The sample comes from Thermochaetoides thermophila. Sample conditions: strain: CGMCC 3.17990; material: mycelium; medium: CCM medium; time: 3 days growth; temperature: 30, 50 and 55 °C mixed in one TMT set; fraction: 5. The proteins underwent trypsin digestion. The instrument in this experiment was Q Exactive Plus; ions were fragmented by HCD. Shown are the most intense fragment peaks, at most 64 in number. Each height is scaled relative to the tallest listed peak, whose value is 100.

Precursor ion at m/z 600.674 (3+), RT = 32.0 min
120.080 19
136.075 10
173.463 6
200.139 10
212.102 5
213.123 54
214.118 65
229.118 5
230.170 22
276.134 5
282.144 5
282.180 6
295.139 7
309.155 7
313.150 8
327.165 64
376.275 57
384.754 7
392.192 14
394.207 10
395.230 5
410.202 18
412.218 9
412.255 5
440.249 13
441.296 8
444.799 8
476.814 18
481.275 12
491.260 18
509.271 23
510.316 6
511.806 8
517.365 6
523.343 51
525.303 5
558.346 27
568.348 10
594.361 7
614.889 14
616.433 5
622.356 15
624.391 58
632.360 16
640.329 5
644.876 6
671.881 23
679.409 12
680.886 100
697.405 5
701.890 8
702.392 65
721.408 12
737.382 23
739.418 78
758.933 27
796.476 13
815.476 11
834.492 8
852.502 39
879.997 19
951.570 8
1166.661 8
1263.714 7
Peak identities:
  376.28 y1 +K(+229.16)
  523.34 y2 +F
  624.39 y3 +T
  739.42 y4 +D
  852.50 y5 +I
  951.57 y6 +V
  1166.66 y9 +GGT
  1263.71 y10 +P
  632.36 y10 2+
  680.89 y11 2+ +P
  213.12 b2 +(+42.01)-AV
  327.17 b3 +N
  440.25 b4 +I
  721.41 y4-H2O
  834.49 y5-H2O
  671.88 y11-H2O 2+
  309.16 b3-H2O
  412.26 a4
  212.10 PGG internal
  214.12 VN internal
  229.12 ID internal
  313.15 PGGT internal
  410.20 PPGGT internal
  412.22 PGGTV internal
  509.27 PPGGTV internal
  525.30 PGGTVI internal
  120.08 imm F
  230.17 whole tag
Match: (+42.01)-AVNIPPGGTVIDTFK(+229.16)
Probability correct: 0.99
Modified residues: acetylation on the N-terminus and a TMT 6/10/11-plex tag on K15; Formula: C80[13C]4H135N18[15N]O24; Monoisotopic mass: 1799.0032 Da; From protein: Putative glycolipid transporter protein (CTHT_0030870, G0S465); Position in protein: 2-16; Precursor neutral mass: 1799.000 Da; Order not fixed by the main ion series: A1-V2, G7-T9